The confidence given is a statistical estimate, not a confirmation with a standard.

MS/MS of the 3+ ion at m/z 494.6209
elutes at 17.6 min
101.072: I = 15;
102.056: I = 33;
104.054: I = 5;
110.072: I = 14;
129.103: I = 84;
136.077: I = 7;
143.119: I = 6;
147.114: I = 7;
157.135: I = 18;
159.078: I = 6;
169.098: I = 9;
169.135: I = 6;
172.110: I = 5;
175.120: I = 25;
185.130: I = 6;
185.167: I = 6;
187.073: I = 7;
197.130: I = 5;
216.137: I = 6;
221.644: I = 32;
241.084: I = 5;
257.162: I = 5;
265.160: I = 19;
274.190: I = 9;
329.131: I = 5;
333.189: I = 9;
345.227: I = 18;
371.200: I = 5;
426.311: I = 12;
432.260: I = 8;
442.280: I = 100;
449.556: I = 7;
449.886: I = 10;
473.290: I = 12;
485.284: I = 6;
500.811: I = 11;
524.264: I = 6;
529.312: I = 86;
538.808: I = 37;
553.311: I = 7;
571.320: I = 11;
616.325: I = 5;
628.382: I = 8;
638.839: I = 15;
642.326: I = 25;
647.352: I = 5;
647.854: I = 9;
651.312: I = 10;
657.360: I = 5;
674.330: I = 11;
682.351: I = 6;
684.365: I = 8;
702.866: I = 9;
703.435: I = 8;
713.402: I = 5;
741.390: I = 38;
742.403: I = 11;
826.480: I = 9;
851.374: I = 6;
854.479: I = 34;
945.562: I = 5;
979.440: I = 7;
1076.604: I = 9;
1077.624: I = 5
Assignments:
y1 +R 175.120
y3 +AS 333.189
y4 +V 432.260
y5 +P 529.312
y5²⁺ 265.160
y6 +V 628.382
b5 642.326
b6 +V 741.390
b6²⁺ 371.200
b7 +I 854.479
a6 713.402
a7 826.480
imm. Q 101.072
imm. E 102.056
Match: RQVEEVIVPVASR (near certain, 99%)
Modified residues: none; Molecular formula: C64H112N20O20; Taxon: Acididesulfobacillus acetoxydans; Order not shown by the fragments: R1-E5, A11-S12

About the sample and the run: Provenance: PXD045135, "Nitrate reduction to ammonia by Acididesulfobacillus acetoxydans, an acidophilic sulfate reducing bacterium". This one is from Acididesulfobacillus acetoxydans. Recorded for this sample: strain: DSM 29876; material: cells; medium: anoxic basal medium with glycerol and yeast extract; time: mid-exponential phase; treatment: sulfate as electron acceptor (20 mM sulfate). Digested with trypsin. MS2 spectra: HCD, acquired on Orbitrap Exploris 480.